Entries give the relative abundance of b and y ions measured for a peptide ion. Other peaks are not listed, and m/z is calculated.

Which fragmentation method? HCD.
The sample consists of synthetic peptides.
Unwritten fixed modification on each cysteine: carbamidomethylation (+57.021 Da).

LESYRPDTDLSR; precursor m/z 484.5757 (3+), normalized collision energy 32
175.12	5	y1
243.13	8	b2
375.24	14	y3
480.25	2	y8++
490.26	1	y4
561.78	5	y9++
591.31	9	y5
605.30	100	y10++
669.82	53	y11++
803.39	12	y7

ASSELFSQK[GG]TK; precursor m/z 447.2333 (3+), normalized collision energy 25
147.11	11	y1
159.08	30	b2
248.16	23	y2
353.20	11	y5++
375.15	8	b4
426.73	13	y6++
483.27	13	y7++
488.24	15	b5
490.30	53	y3
591.31	25	y9++
618.36	29	y4
634.83	21	y10++
705.39	100	y5
852.46	62	y6
965.54	29	y7

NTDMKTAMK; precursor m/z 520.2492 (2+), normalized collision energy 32
147.11	100	y1
216.10	39	b2
278.15	20	y2
331.12	9	b3
349.19	11	y3
355.19	9	y6++
412.70	17	y7++
450.24	29	y4
463.23	47	y8++
578.33	21	y5
709.37	38	y6
762.35	10	b7
824.40	72	y7
925.45	14	y8

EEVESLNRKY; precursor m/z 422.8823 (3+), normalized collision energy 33
182.08	39	y1
259.09	8	b2
290.66	10	y4++
310.18	13	y2
347.21	19	y5++
390.72	80	y6++
455.24	64	y7++
466.28	18	y3
504.78	23	y8++
580.32	95	y4
693.40	46	y5
780.44	100	y6
909.48	41	y7

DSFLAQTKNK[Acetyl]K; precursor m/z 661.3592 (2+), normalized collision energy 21
147.11	4	y1
350.13	13	b3
431.26	4	y3
486.80	19	y8++
534.26	6	b5
560.33	4	y9++
588.31	4	b10++
603.85	100	y10++
660.40	9	y5
763.36	4	b7
788.46	14	y6
859.50	24	y7
972.58	11	y8
1175.61	4	b10

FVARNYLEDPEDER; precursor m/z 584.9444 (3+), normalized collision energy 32
175.12	8	y1
247.14	7	b2
304.16	39	y2
323.15	34	y5++
376.20	5	b6++
380.66	3	y6++
419.19	10	y3
474.28	2	b4
548.23	13	y4
588.33	8	b5
645.28	100	y5
751.39	31	b6
753.84	26	y12++
760.31	16	y6
803.38	5	y13++
864.47	13	b7
889.35	20	y7
993.52	10	b8
1002.44	3	y8
1108.54	15	b9